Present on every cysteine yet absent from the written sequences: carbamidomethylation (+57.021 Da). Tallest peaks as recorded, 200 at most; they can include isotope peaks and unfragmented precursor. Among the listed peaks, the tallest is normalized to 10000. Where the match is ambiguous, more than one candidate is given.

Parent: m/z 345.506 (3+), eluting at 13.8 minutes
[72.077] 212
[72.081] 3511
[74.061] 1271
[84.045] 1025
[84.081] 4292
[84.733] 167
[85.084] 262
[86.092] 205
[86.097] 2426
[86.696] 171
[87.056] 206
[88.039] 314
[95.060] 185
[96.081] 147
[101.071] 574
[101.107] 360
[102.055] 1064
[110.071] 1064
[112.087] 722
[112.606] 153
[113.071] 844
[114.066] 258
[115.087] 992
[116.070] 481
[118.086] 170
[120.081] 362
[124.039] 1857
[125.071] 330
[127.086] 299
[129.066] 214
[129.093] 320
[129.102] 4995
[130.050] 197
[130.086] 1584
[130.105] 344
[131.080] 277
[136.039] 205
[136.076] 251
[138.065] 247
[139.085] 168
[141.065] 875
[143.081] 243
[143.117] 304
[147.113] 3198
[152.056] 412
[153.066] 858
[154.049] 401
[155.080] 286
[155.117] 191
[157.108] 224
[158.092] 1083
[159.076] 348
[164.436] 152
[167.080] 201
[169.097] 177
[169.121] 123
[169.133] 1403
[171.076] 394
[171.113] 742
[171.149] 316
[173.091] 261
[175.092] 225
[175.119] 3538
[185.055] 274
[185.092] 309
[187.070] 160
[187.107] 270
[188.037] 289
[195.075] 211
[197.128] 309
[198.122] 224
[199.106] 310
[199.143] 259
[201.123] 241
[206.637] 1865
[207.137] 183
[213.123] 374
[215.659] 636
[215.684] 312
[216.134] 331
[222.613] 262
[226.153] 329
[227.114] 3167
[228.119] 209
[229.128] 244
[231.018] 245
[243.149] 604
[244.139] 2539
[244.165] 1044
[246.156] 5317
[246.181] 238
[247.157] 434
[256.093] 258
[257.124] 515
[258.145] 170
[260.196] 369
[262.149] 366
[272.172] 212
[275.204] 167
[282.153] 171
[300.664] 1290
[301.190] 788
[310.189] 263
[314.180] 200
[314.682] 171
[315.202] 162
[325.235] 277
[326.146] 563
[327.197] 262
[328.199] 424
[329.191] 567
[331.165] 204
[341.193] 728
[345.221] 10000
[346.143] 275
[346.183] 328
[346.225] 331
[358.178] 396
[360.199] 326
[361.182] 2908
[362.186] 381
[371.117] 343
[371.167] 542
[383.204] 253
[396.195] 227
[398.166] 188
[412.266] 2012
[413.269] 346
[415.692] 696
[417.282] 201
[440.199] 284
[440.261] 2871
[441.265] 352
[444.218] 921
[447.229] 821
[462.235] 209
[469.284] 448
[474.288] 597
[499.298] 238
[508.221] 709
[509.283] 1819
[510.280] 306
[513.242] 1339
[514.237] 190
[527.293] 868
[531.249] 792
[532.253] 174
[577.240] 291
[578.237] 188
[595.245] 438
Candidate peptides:
* SRPVSM[+15.9949]DAR | confident
Molecular formula: C40H71N15O15S
Backbone bonds with an ion: 7 of 8
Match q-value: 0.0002
Protein match: Serine/threonine-protein kinase 10 (STK10, O94804)
Organism: Homo sapiens
Order not shown by the fragments: S1-R2
Peak identities:
immonium V: 72.08
immonium D: 88.04
immonium R-17: 112.09
y1-18: 157.11
y1-17: 158.09
y1: 175.12
b2-17: 227.11
b2-17+i: 228.12
y2-17: 229.13
b2: 244.14
y2: 246.16
y2+i: 247.16
b3: 341.19
y3: 361.18
y3+i: 362.19
a4: 412.27
a4+i: 413.27
b4: 440.26
b4+i: 441.27
y4-64: 444.22
a5: 499.30
y4: 508.22
b5-18: 509.28
b5: 527.29
y5-64: 531.25
y5-64+i: 532.25
y5-18: 577.24
y5: 595.25

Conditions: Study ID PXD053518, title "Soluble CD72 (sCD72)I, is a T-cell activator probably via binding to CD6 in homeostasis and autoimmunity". The biological material was derived from Homo sapiens. Conditions of this sample: material: activated CD4+ T cells; clinical group: healthy; extract: anti-V5 immunoprecipitation, in-gel tryptic digest. Enzyme used for proteolysis: trypsin. Fragmentation was carried out by HCD, with Q Exactive HF as the instrument.